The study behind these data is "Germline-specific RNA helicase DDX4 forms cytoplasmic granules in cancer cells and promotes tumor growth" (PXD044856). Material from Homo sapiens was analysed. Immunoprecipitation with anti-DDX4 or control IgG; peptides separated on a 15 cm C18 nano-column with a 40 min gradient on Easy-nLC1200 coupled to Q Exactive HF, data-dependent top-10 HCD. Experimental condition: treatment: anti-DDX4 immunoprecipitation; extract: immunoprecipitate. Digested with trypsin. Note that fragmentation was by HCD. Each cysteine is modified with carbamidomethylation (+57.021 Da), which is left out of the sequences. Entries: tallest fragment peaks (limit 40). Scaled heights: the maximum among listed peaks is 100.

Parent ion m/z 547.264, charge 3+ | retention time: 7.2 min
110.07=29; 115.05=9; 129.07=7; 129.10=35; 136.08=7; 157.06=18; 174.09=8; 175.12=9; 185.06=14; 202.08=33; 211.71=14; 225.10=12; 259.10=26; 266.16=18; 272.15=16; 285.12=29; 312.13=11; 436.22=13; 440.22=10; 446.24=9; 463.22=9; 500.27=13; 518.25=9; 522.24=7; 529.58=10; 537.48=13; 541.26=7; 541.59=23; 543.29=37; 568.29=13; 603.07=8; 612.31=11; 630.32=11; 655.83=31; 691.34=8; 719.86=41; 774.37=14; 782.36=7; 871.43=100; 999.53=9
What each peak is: 175.12 (y1 +R); 446.24 (y4 +SSP); 543.29 (y5 +P); 272.15 (y5++); 630.32 (y6 +S); 774.37 (y8 +GS); 871.43 (y9 +P); 436.22 (y9++); 999.53 (y10 +K); 500.27 (y10++); 612.31 (y12++ +SH); 655.83 (y13++ +S); 691.34 (y14++ +A); 719.86 (y15++ +G); 202.08 (b2 +SN); 259.10 (b3 +G); 185.06 (b2-NH3); 312.13 (b4-H2O); 174.09 (a2); 541.26 (precursor-H2O+++); 541.59 (precursor-NH3+++); 129.07 (int(GA)); 225.10 (int(SH)); 266.16 (int(HK)); 440.22 (int(SSHK)); 110.07 (Imm-H)
Peptide call: SNGASSHKPGSSPSSPR (99%)
Formula: C65H106N24O26; Calculated monoisotopic mass: 1638.7710 Da; Bond coverage: 11 of 16; Source protein: Syntabulin (SYBU, Q9NX95); Organism: Homo sapiens; Residues the ladder does not order: S1-N2, S6-H7, G10-S11, S14-P16